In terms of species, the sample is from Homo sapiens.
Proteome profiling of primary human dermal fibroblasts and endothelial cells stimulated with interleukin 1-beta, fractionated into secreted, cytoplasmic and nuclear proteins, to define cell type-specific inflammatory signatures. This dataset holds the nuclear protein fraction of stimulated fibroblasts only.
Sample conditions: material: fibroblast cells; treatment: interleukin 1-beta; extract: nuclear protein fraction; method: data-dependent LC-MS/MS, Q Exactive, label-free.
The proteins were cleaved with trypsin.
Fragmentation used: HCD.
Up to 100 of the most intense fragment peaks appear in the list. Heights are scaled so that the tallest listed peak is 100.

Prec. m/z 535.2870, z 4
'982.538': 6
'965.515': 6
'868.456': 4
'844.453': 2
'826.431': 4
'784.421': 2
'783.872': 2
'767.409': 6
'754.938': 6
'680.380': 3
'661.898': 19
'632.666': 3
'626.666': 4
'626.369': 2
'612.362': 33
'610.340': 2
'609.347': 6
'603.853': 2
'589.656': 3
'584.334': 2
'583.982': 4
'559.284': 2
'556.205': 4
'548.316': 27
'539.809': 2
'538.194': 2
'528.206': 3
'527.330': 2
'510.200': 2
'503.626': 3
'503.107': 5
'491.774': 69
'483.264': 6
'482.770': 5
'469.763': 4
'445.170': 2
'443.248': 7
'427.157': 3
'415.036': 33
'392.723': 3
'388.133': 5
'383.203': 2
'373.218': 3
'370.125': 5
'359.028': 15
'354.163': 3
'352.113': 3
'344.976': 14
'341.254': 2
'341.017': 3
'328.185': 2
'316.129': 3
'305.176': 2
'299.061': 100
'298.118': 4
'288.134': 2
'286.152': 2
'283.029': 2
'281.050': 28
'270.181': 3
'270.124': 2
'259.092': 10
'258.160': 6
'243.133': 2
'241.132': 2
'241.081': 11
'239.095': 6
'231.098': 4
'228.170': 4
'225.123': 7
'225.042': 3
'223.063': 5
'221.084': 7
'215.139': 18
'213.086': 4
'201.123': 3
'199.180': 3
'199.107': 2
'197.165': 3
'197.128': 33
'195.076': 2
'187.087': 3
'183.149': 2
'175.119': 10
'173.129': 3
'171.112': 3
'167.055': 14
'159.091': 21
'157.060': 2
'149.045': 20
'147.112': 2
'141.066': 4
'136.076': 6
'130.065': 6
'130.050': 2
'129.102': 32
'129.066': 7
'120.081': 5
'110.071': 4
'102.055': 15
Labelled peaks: 175.119 -> y1 +R | 373.218 -> y3 +PT | 626.369 -> y5 +PR | 392.723 -> y7^2 +SA | 443.248 -> y8^2 +T | 982.538 -> y9 +P | 491.774 -> y9^2 | 328.185 -> y9^3 | 548.316 -> y10^2 +L | 612.362 -> y11^2 +K | 661.898 -> y12^2 +V | 754.938 -> y13^2 +W | 503.626 -> y13^3 | 589.656 -> y15^3 +EE | 632.666 -> y16^3 +E | 243.133 -> b2 +EL | 609.347 -> y5-17 | 305.176 -> y5-17^2 | 680.380 -> y6-17 | 767.409 -> y7-17 | 868.456 -> y8-17 | 965.515 -> y9-17 | 482.770 -> y9-18^2 | 483.264 -> y9-17^2 | 539.809 -> y10-17^2 | 603.853 -> y11-17^2 | 225.123 -> b2-18 | 354.163 -> b3-18 | 102.055 -> a1 | 215.139 -> a2 | 341.254 -> int. VKL | 370.125 -> int. EEE-18 | 388.133 -> int. EEE | 427.157 -> int. EEW-18 | 445.170 -> int. EEW | 527.330 -> int. WVKL | 159.091 -> imm. W
Peptide call: ELEEEWVKLPTSAPRPTR
Posterior probability: 99%
Alternatives: none in contention
Modifications: none
Formula: C95H152N26O30
Explained intensity: 40%
Taxon: Homo sapiens
Measured neutral mass: 2137.119 Da